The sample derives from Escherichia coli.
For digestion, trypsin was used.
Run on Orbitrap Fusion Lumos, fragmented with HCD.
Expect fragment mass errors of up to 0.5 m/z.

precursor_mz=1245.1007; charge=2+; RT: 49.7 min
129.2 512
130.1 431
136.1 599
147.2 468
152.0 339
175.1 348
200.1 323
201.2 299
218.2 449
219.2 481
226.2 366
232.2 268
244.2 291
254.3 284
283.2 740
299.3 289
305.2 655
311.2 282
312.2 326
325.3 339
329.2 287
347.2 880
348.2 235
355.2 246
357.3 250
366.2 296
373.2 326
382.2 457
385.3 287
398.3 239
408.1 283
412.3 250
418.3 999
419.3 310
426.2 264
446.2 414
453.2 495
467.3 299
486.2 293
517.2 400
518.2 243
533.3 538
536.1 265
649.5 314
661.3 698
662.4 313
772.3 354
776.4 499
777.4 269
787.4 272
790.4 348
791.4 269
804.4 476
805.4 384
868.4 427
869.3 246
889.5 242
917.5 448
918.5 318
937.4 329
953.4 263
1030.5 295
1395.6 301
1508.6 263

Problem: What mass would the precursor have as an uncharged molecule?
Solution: From (m/z − 1.00728) × 2 we get 2488.187 Da.

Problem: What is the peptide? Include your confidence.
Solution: M(ox)AQVAVDHILGSENAFEGADLSAK
P(correct): 0.99
Also possible: none close

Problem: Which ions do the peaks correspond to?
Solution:
147.2: y1
218.2: y2
305.2: y3
418.3: y4
533.3: y5
661.3: y7
790.4: y8
1395.6: y14
1508.6: y15
219.2: b2
347.2: b3
446.2: b4
517.2: b5
868.4: b8
129.2: y1-H2O
200.1: y2-H2O
329.2: b3-H2O
953.4: a9
937.4: y9 or y18^2
419.3: y4 isotope
662.4: y7 isotope
869.3: b8 isotope

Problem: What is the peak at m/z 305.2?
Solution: The peak at m/z 305.2 is assigned to y3, which represents the last 3 residues (SAK), charge 1+.

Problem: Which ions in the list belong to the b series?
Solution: b2, b3, b4, b5 and b8.

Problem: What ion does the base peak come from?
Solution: m/z 418.3 = y4; the last 4 residues (LSAK), charge 1+.

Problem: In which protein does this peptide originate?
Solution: Nitrite reductase (NADH) large subunit (nirB, P08201), residues 299 to 322.